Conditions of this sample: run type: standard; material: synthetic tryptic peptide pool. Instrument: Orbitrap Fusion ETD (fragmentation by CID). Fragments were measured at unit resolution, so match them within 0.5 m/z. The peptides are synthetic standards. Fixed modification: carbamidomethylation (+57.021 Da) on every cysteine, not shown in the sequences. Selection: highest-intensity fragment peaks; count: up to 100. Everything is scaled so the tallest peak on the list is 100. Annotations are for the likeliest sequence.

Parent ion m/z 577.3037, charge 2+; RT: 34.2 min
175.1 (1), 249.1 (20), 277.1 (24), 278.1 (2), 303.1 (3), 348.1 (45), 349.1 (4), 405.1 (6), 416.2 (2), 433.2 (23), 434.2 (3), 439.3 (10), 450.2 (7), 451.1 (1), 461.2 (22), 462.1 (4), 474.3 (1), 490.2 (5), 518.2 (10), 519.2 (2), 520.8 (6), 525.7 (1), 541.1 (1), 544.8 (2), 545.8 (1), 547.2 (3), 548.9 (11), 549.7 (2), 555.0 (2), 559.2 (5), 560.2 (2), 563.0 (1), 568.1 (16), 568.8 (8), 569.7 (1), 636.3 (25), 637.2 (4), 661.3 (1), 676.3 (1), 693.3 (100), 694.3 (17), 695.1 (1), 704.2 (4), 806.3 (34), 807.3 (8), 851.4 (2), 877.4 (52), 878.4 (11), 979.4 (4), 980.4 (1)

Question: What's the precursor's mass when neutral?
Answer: It is 1152.593 Da, since (m/z − 1.00728) × 2 gives that value.

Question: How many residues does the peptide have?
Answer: Residue count: 10.

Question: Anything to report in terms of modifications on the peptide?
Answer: Negative.

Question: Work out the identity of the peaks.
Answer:
- y1 +R, 175.1
- y2 +Q, 303.1
- y3 +F, 450.2
- y5 +GE, 636.3
- y6 +G, 693.3
- y7 +I, 806.3
- y8 +A, 877.4
- y8++, 439.3
- y9++ +Y, 520.8
- b2 +LY, 277.1
- b3 +A, 348.1
- b4 +I, 461.2
- b5 +G, 518.2
- b7 +GE, 704.2
- b8 +F, 851.4
- b9 +Q, 979.4
- a2, 249.1
- a4, 433.2
- a5, 490.2
- a6, 547.2
- parent-H2O++, 568.1
- y3 isotope, 451.1
- b4 isotope, 462.1
- b5 isotope, 519.2
- y5 isotope, 637.2
- y6 isotope, 694.3
- y7 isotope, 807.3
- y8 isotope, 878.4
- b9 isotope, 980.4

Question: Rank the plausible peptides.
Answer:
1) LYAIGGEFQR, 0.99

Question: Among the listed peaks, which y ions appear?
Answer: y1, y2, y3, y5, y6, y7, y8 and y9.